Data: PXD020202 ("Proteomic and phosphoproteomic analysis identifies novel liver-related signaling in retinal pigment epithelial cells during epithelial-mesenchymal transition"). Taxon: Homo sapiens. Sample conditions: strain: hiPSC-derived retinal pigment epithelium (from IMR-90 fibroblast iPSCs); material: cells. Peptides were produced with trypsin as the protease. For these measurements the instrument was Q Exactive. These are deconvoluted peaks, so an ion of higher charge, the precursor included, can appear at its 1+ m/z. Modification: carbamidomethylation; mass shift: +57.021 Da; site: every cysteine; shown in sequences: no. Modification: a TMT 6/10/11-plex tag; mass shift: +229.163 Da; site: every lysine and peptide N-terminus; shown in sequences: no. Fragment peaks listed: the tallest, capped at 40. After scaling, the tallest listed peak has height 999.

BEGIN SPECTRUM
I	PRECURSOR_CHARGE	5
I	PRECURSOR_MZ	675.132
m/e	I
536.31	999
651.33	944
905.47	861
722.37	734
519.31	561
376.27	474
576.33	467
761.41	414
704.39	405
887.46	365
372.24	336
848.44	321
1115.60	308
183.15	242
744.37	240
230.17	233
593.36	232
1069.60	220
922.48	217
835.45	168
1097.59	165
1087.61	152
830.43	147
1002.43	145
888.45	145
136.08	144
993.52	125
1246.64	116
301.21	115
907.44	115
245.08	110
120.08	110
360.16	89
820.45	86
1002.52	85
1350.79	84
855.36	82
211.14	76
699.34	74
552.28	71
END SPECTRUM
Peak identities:
120.08,immonium F
183.15,int(PI-CO)
211.14,int(PI)
230.17,cleaved tag
245.08,int(DE)
301.21,b1
360.16,int(MLD)
372.24,b2
376.27,y1
519.31,b3
536.31,y2
576.33,b4
651.33,y3
699.34,int(PIMLDE)
704.39,b5
722.37,y4
761.41,b6
820.45,a7
830.43,b7-H2O
835.45,y5
848.44,b7
887.46,b8-H2O
888.45,b8-NH3
905.47,b8
922.48,y6
993.52,y7
1002.52,b9
1087.61,a10
1097.59,b10-H2O
1115.60,b10
1246.64,b11
Top hit: AAFGQGSGPIMLDEVQCTGTEASLADCK (confident)
Elemental formula: C136[13C]8H233N35[15N]2O49S3
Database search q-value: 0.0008
Organism: Homo sapiens
Observed mass: 3370.624 Da